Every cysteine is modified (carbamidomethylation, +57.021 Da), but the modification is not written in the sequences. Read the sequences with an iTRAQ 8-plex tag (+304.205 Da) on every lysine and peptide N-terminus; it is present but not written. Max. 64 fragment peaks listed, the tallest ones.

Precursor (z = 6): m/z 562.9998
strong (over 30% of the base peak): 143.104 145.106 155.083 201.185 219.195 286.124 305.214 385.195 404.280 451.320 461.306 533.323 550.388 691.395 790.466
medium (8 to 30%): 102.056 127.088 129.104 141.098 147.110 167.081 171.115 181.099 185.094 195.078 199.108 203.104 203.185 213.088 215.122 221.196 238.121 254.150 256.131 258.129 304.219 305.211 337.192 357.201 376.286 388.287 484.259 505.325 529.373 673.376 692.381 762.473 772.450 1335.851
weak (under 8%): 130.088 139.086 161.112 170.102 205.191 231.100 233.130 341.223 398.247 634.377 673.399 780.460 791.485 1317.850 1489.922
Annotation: 451.320 -> y1+ +K, 550.388 -> y2+ +V, 404.280 -> b1+ +V, 533.323 -> b2+ +E, 634.377 -> b3+ +T, 691.395 -> b4+ +G, 790.466 -> b5+ +V, 1335.851 -> b7+ +LK, 1489.922 -> b9+ +PG, 762.473 -> y4-H2O+, 772.450 -> b5-H2O+, 1317.850 -> b7-H2O+, 376.286 -> a1+, 505.325 -> a2+, 238.121 -> GPT-H2O internal, 256.131 -> GPT internal, 286.124 -> PGM internal, 385.195 -> PGMV internal, 484.259 -> PGMVV internal, 102.056 -> E immonium, 305.214 -> intact tag
Peptide candidates:
1. VETGVLKPGMVVTFGPTGLTTEVK (fairly high)
Chemical formula: C132[13C]21H258N35[15N]3O43S | Calculated monoisotopic mass: 3371.9506 Da | Precursor mass error: +1.3 ppm | Bonds covered: 9 of 23 | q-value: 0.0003 | Observed mass: 3371.955 Da | Order taken from the database: L6-K7, P8-G9, M10-E22

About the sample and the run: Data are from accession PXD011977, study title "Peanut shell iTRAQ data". Sample origin: Arachis hypogaea. The sample: run type: fraction series; material: shell; extract: high-pH reversed-phase peptide fraction; itraq channels: mixed treatment conditions. The sample was digested using trypsin. Which instrument? TripleTOF 5600.